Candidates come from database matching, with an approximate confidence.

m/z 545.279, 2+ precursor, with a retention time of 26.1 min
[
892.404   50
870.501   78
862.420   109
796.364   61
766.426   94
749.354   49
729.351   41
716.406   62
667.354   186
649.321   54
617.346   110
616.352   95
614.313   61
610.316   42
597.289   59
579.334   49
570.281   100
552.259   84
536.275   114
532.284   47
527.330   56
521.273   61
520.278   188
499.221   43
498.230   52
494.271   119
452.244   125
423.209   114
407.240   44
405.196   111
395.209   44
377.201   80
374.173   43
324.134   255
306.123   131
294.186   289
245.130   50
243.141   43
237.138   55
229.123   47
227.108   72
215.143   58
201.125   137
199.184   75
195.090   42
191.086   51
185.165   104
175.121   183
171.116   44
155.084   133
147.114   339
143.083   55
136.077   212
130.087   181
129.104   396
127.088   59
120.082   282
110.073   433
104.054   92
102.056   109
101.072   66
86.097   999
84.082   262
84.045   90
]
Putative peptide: EGHVFPEFK
Conf.: confident
Modified residues: none; Elemental formula: C52H72N12O14; Monoisotopic mass: 1088.5291 Da; Share of listed intensity explained: 51%; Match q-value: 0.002; Neutral mass: 1088.543 Da; Peptide ends: one end was not made by the enzyme; Residues whose order the peaks leave open: E1-G2, P6-E7
Peak assignments: 84.045 -> immonium E-H2O, 84.082 -> immonium K-NH3, 102.056 -> a1, 110.073 -> immonium H, 120.082 -> immonium F, 129.104 -> y1-H2O, 130.087 -> y1-NH3, 147.114 -> y1, 294.186 -> y2, 306.123 -> b3-H2O, 324.134 -> b3, 374.173 -> internal-FPE, 395.209 -> a4, 405.196 -> b4-H2O, 423.209 -> b4, 452.244 -> y7++, 520.278 -> y4, 536.275 -> parent-H2O++, 552.259 -> b5-H2O, 570.281 -> b5, 649.321 -> b6-H2O, 667.354 -> y5, 766.426 -> y6, 796.364 -> b7

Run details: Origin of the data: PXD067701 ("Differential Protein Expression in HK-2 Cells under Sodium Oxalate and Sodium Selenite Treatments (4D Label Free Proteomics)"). The origin of the sample is Homo sapiens. Sample conditions: strain: HK-2; material: cells. Proteins were cut into peptides with trypsin. Fragmentation: HCD; instrument: Q Exactive.